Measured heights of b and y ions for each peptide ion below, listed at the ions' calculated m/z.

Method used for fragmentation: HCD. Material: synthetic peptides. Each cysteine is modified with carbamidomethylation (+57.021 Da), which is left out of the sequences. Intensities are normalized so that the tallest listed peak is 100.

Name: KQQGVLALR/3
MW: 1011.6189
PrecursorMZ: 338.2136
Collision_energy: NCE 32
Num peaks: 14
175.119 74 y1
193.113 7 b3^2
221.624 1 b4^2
236.666 1 y4^2
257.161 14 b2
288.203 32 y2
359.240 100 y3
385.219 8 b3
442.241 23 b4
472.324 87 y4
541.309 14 b5
571.393 2 y5
628.414 1 y6
654.393 1 b6

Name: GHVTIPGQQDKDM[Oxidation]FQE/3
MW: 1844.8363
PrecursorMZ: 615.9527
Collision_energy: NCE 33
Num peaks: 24
148.060 58 y1
195.088 87 b2
276.119 9 y2
294.156 68 b3
303.174 8 b6^2
331.685 4 b7^2
395.204 65 b4
395.714 5 b8^2
423.187 4 y3
459.743 2 b9^2
508.288 100 b5
605.341 2 b6
638.818 24 b12^2
662.362 13 b7
669.785 4 y11^2
712.335 23 b13^2
776.851 2 y13^2
785.870 4 b14^2
790.421 8 b8
813.345 3 y6
918.479 1 b9
928.372 7 y7
1033.506 2 b10
1056.430 4 y8

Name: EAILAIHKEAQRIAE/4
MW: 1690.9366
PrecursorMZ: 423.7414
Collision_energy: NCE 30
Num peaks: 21
148.060 30 y1
201.087 4 b2
219.098 4 y2
361.196 9 y9^3
398.891 14 y10^3
422.570 32 y11^3
454.261 5 b12^3
460.265 49 y12^3
472.762 14 y8^2
488.283 4 y4
497.960 5 y13^3
498.292 3 b5
541.291 100 y9^2
597.833 45 y10^2
633.352 97 y11^2
680.888 5 b12^2
687.378 11 y6
689.894 65 y12^2
816.421 25 y7
944.516 19 y8
1081.575 5 y9

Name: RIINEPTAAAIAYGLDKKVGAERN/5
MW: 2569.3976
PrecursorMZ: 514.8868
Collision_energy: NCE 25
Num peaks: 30
133.061 28 y1
270.192 14 b2
313.685 10 b5^2
383.277 25 b3
396.223 4 y11^3
412.735 8 b7^2
450.577 19 y12^3
451.264 13 y8^2
474.256 15 y13^3
483.772 5 b9^2
497.319 69 b4
508.778 14 y9^2
511.951 11 y14^3
535.630 29 y15^3
546.263 11 y5
559.309 58 y16^3
565.320 8 y10^2
582.988 33 y17^3
593.831 54 y11^2
616.671 30 y18^3
626.362 99 b5
642.698 6 b18^3
645.331 8 y6
649.022 100 y19^3
675.362 47 y12^2
710.881 51 y13^2
767.423 18 y14^2
802.941 16 y15^2
838.460 16 y16^2
873.979 12 y17^2

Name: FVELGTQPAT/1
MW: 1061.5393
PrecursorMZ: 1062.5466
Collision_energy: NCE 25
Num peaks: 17
120.066 1 y1
191.103 5 y2
247.144 8 b2
288.155 39 y3
376.187 28 b3
416.214 21 y4
489.271 22 b4
517.262 4 y5
546.292 16 b5
574.283 9 y6
647.340 23 b6
687.367 22 y7
775.398 100 b7
816.410 8 y8
872.451 5 b8
915.478 1 y9
943.488 14 b9